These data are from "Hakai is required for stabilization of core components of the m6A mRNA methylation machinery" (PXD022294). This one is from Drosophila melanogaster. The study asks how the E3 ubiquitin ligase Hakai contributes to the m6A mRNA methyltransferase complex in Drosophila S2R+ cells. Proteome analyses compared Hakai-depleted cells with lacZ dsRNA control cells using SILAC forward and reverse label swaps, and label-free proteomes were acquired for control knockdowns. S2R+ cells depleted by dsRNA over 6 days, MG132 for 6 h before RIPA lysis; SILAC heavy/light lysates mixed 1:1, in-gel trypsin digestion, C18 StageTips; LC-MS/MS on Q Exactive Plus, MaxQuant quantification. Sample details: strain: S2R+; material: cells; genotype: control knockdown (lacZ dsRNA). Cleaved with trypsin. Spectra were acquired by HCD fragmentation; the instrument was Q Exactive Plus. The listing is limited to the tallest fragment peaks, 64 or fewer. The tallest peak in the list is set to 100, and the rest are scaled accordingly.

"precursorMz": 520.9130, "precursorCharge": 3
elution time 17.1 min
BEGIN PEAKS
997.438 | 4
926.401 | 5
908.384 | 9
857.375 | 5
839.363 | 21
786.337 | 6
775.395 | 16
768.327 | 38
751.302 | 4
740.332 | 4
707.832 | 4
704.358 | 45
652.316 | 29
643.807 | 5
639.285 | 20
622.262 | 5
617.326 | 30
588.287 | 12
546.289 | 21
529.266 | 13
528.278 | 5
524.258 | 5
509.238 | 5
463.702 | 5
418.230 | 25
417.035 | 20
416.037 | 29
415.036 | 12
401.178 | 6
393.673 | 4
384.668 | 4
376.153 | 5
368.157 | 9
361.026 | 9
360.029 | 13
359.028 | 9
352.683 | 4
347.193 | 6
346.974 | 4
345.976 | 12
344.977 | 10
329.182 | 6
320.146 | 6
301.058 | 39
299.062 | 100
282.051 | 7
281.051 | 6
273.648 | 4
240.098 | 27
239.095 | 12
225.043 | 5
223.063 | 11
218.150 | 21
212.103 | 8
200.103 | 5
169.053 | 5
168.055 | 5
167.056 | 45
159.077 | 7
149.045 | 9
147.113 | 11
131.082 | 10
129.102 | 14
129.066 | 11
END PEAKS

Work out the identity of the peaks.
m/z 147.113: y_1
m/z 218.150: y_2
m/z 347.193: y_3
m/z 418.230: y_4
m/z 546.289: y_5
m/z 273.648: y_5++
m/z 617.326: y_6
m/z 704.358: y_7
m/z 352.683: y_7++
m/z 775.395: y_8
m/z 588.287: y_11++
m/z 652.316: y_12++
m/z 786.337: b_6
m/z 393.673: b_6++
m/z 857.375: b_7
m/z 129.102: y_1-H2O
m/z 329.182: y_3-H2O
m/z 528.278: y_5-H2O
m/z 529.266: y_5-NH3
m/z 643.807: y_12-NH3++
m/z 707.832: y_13-NH3++
m/z 240.098: b_2-H2O
m/z 368.157: b_3-H2O
m/z 524.258: b_4-H2O
m/z 639.285: b_5-H2O
m/z 320.146: b_5-H2O++
m/z 768.327: b_6-H2O
m/z 384.668: b_6-H2O++
m/z 839.363: b_7-H2O
m/z 926.401: b_8-H2O
m/z 463.702: b_8-H2O++
m/z 997.438: b_9-H2O
m/z 131.082: internal AS-CO
m/z 159.077: internal AS
m/z 200.103: internal AQ
m/z 401.178: internal RDE

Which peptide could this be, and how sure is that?
- EQQRDEASAQAEAK, secure, 99%

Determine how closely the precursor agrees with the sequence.
The mass error is -0.3 ppm, as the calculated m/z is 520.9131.

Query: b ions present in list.
b6 and b7.

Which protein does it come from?
Ubiquitin carboxyl-terminal hydrolase puf (puf, Q9VC56), residues 106 to 119.

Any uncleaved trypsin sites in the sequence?
n = 1; after R4.